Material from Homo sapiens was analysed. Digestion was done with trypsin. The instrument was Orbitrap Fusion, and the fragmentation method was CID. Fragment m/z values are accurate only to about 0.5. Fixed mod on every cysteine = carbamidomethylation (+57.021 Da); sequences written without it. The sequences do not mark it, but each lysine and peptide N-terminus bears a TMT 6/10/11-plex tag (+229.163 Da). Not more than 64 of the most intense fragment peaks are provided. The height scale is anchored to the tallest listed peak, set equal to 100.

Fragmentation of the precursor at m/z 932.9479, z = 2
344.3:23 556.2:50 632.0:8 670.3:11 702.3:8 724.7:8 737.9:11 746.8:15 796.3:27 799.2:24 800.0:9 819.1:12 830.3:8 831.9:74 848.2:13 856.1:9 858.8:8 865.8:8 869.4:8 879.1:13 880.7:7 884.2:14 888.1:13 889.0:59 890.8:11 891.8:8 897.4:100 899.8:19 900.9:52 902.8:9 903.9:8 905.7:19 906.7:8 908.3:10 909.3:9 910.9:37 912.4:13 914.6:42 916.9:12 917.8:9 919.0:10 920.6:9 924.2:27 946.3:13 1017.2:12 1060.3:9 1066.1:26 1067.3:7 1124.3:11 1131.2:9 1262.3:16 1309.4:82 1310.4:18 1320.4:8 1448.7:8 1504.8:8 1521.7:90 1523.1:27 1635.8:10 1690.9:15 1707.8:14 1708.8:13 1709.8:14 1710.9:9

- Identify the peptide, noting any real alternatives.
  NPDNEFANMWIER
Assignment confidence: 0.99

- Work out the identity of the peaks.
  y12 1521.7 | y10 1309.4 | b3 556.2 | b5 799.2 | b1 344.3 | y10 iso1 1310.4 | b9 1262.3 | b12 1690.9 | b6 946.3 | y6 848.2 | b7 1017.2 | b4 670.3 | b10 1448.7 | y6-H2O 830.3

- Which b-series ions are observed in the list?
  b1, b3, b4, b5, b6, b7, b9, b10 and b12.

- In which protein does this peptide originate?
  Dedicator of cytokinesis protein 1 (DOCK1, Q14185), residues 1449 to 1461.